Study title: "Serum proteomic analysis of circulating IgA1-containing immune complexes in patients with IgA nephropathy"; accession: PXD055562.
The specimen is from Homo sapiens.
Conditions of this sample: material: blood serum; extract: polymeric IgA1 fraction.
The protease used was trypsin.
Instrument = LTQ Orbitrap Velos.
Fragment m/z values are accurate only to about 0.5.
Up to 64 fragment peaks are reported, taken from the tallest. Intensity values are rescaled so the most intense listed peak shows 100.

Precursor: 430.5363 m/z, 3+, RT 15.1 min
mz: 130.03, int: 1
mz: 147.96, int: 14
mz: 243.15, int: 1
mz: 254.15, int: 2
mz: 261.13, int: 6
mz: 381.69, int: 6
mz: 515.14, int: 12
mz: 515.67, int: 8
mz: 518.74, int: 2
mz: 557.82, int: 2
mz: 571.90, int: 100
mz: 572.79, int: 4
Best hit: RPHETGGYMLE (0.85)
Mods: none; Elemental formula: C55H84N16O18S; Monoisotopic mass: 1288.5870 Da; Precursor mass error: +0.0 ppm; Protein: Fibronectin (FN1, P02751); Residues: 156-166; Neutral mass: 1288.587 Da; Termini: one end was not made by the enzyme
Fragment annotation:
571.90  b10²⁺
147.96  y1
515.14  b9²⁺
381.69  b10³⁺
261.13  y2
254.15  b2